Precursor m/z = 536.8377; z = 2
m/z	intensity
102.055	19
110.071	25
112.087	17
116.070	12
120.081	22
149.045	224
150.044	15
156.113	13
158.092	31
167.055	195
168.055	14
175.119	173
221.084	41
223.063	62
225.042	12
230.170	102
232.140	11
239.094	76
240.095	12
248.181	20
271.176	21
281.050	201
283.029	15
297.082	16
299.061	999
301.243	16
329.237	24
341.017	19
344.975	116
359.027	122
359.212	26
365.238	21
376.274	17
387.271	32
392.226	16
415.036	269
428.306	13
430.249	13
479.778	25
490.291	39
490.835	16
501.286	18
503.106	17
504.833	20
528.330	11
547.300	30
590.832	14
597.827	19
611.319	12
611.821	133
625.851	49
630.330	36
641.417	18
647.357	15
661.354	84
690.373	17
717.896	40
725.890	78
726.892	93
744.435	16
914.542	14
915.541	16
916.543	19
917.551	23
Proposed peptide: (tmt)-VVVNLSGR
Estimated confidence: 0.90
Error: +0.5 ppm
Cleavages seen: 5 of 7
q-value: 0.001
Precursor neutral mass: 1071.661 Da
Order not fixed by the main ion series: V3-N4, L5-S6
Annotation: {"175.119": "y1", "232.140": "y2", "744.435": "y7", "329.237": "b1", "428.306": "b2", "641.417": "b4", "158.092": "y1-NH3", "301.243": "a1", "112.087": "Imm-R-NH3", "230.170": "cleaved tag"}

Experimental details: Species: Oceanidesulfovibrio marinus. The sample: run type: fraction series; strain: CS1; material: cells. Enzyme used for proteolysis: trypsin. Instrument = Q Exactive Plus; fragmentation = HCD.